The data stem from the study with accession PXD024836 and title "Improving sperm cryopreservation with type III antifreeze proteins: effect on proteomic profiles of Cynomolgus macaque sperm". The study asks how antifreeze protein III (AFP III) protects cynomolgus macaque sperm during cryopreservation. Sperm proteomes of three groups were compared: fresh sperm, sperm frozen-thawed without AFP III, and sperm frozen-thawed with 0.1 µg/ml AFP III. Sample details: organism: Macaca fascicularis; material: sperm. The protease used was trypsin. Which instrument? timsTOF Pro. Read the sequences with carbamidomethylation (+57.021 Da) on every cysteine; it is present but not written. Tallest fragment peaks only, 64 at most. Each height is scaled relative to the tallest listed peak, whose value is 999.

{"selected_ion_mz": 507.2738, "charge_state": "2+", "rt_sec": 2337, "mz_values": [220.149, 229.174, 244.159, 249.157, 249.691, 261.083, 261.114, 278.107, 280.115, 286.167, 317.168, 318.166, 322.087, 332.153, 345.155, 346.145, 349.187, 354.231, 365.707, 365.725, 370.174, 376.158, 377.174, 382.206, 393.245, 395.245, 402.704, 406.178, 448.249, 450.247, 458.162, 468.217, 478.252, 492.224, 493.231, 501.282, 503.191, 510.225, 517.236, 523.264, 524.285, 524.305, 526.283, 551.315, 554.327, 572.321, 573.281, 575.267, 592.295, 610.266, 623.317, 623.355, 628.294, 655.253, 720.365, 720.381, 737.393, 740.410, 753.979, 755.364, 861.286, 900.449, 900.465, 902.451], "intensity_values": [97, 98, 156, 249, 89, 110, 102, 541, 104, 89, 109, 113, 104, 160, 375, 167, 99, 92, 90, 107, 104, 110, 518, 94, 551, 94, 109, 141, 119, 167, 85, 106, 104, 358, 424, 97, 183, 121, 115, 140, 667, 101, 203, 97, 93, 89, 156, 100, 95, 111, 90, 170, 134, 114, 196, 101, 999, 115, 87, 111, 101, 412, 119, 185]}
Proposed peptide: LYNVMFVK - near certain
Error: -8.4 ppm; Share of listed intensity explained: 32%; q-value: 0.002; Neutral mass: 1012.533 Da; Order not shown by the fragments: F6-K8
Fragment matches: {"y3": 393.245, "y4": 524.285, "y5": 623.355, "y6": 737.393, "y7": 900.465, "y6-NH3": 720.365, "a2": 249.157, "int. NVM": 345.155, "int. NVMF": 492.224}